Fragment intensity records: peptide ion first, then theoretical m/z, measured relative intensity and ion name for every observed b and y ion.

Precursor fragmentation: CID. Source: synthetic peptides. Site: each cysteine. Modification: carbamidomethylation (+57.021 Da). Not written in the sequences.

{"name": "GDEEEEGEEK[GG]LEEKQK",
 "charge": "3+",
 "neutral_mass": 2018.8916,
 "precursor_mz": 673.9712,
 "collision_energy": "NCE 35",
 "mass_to_charge": [275.171,302.098,387.721,403.266,431.141,508.790,532.309,560.183,573.312,637.833,661.352,666.344,689.226,730.865,774.436,795.386,859.908,924.429,937.400],
 "rel_int": [1,4,3,3,5,3,3,4,5,4,3,19,3,51,2,100,61,60,3],
 "label": ["y2","b3","y6++","y3","b4","y7++","y4","b5","y8++","y9++","y5","y10++","b6","y11++","y6","y12++","y13++","y14++","b15++"]}

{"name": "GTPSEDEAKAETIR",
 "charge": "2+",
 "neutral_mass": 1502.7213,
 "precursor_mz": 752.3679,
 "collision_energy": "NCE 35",
 "mass_to_charge": [389.251,518.293,558.246,581.291,589.330,624.807,665.312,673.333,716.273,717.425,723.857,788.462,915.405,917.505,986.443,1032.532,1115.485,1161.575,1248.607,1329.617,1345.659],
 "rel_int": [5,6,1,1,18,4,4,100,1,10,3,13,1,12,3,12,4,3,4,1,4],
 "label": ["y3","y4","b11++","y10++","y5","y11++","b13++","y12++","b7","y6","y13++","y7","b9","y8","b10","y9","b11","y10","y11","b13","y12"]}

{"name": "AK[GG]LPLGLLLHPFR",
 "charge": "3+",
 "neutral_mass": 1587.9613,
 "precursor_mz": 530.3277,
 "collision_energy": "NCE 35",
 "mass_to_charge": [175.119,262.663,278.653,314.182,322.187,335.195,391.737,404.258,419.240,427.266,448.279,460.800,476.790,517.342,524.319,556.299,581.858,585.872,637.403,638.400,669.383,694.425,707.932,759.469,782.467,807.509,895.551,920.593,952.573,1033.677,1065.657],
 "rel_int": [2,1,9,17,1,2,7,7,34,33,3,8,10,2,2,35,82,10,2,100,19,6,2,1,6,13,2,7,3,3,1],
 "label": ["y1","b4++","y4++","b2","y2","y5++","y6++","b7++","y3","b3","y7++","b8++","y8++","b9++","b4","y4","y10++","b10++","b5","y11++","y5","b6","b12++","y12++","y6","b7","y7","b8","y8","b9","y9"]}

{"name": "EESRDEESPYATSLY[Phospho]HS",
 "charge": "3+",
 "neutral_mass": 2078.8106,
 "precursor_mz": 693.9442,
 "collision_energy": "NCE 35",
 "mass_to_charge": [243.109,259.092,300.115,394.155,429.673,438.173,481.689,486.138,502.226,511.205,530.215,559.731,599.223,603.247,611.747,617.253,647.265,667.769,686.255,732.290,741.305,746.295,787.302,789.803,797.847,858.339,875.338,911.370,919.362,962.370,987.891,1021.403,1118.455,1205.487,1222.486,1293.523],
 "rel_int": [3,1,1,4,3,2,4,15,1,2,7,100,22,26,17,6,37,8,23,10,7,2,30,3,7,17,10,7,5,35,4,3,10,2,3,2],
 "label": ["y2","b2","y4++","y6++","y7++","b7++","b8++","y3","b4","y8++","b9++","y9++","y4","y10++","b10++","b5","b11++","y11++","y5","y12++","b13++","b6","y6","y13++","b14++","y7","b7","y15++","b15++","b8","b16++","y8","y9","y10","b10","b11"]}

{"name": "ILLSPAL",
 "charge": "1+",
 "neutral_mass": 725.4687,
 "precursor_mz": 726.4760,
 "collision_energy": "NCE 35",
 "mass_to_charge": [227.175,300.192,340.259,387.224,427.292,500.308,524.344,595.381,613.392],
 "rel_int": [5,100,5,41,27,17,10,41,12],
 "label": ["b2","y3","b3","y4","b4","y5","b5","b6","y6"]}

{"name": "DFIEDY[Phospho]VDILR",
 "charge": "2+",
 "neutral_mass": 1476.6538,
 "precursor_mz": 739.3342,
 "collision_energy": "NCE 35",
 "mass_to_charge": [263.103,288.203,376.187,401.287,429.710,487.223,505.229,516.314,551.744,608.286,615.382,620.256,681.821,858.412,863.286,962.354,973.439,1077.381,1102.482,1190.465,1215.566,1303.549],
 "rel_int": [29,24,27,13,1,3,14,28,6,100,27,8,4,24,15,13,69,12,58,28,13,17],
 "label": ["b2","y2","b3","y3","y6++","y7++","b4","y4","y8++","y9++","y5","b5","y10++","y6","b6","b7","y7","b8","y8","b9","y9","b10"]}

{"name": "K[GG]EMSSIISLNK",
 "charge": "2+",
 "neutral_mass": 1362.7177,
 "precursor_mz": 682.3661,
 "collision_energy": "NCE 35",
 "mass_to_charge": [261.156,339.150,344.224,372.188,374.240,452.234,461.272,495.750,503.228,552.292,561.297,574.356,590.260,609.313,687.440,774.472,790.376,861.504,903.460,990.492,992.544,1103.577,1121.587,1217.620],
 "rel_int": [18,1,2,25,10,1,67,2,28,2,1,40,10,2,4,23,21,53,48,10,100,20,13,6],
 "label": ["y2","b5++","y6++","b2","y3","b7++","y4","b8++","b3","b9++","y10++","y5","b4","b10++","y6","y7","b6","y8","b7","b8","y9","b9","y10","b10"]}

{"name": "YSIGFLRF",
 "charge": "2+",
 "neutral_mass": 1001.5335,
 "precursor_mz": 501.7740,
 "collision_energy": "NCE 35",
 "mass_to_charge": [166.086,251.103,322.187,364.187,376.726,419.235,420.242,421.208,435.271,568.277,582.340,639.361,681.361,752.445,837.462,839.477],
 "rel_int": [11,35,12,5,19,18,9,11,33,10,26,100,2,80,24,7],
 "label": ["y1","b2","y2","b3","y6++","b7++","y7++","b4","y3","b5","y4","y5","b6","y6","b7","y7"]}